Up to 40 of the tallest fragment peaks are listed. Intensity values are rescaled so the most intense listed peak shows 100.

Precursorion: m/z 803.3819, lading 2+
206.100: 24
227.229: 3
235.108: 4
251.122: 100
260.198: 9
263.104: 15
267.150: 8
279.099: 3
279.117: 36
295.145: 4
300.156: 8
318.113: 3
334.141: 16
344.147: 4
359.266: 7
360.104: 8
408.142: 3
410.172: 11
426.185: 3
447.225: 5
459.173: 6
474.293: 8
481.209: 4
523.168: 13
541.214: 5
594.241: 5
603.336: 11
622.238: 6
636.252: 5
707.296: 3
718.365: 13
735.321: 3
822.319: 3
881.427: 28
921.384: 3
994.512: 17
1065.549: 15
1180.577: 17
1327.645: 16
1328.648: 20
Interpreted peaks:
- int. FD-CO, 235.108
- a2, 251.122
- y2, 260.198
- int. FD, 263.104
- int. FF-CO, 267.150
- int. YD, 279.099
- b2, 279.117
- int. FF, 295.145
- int. DAL, 300.156
- int. FDA, 334.141
- int. EDV, 344.147
- y3, 359.266
- int. DED, 360.104
- int. YDE, 408.142
- int. FFD, 410.172
- b3, 426.185
- int. FDAL, 447.225
- int. DEDV, 459.173
- y4, 474.293
- int. FFDA, 481.209
- int. YDED, 523.168
- b4, 541.214
- b5-H2O, 594.241
- y5, 603.336
- y6, 718.365
- y7, 881.427
- y8, 994.512
- y9, 1065.549
- y10, 1180.577
- y11, 1327.645
- y11 isotope, 1328.648
First choice: MFFDALYDEDVIK
P(correct): 99%
Formula: C75H108N14O23S
Error: +3.7 ppm
Backbone bonds with an ion: 10 of 12
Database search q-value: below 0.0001
Protein match: Eukaryotic translation initiation factor 4 gamma 1a isoform X1 (eif4g1a, A0A8M3B020)
Residues: 1585-1597
Taxon: Danio rerio
Observed mass: 1604.749 Da

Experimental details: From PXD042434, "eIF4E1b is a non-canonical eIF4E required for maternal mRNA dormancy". The sample was sourced from Danio rerio. For digestion, trypsin was used. The fragmentation method was HCD.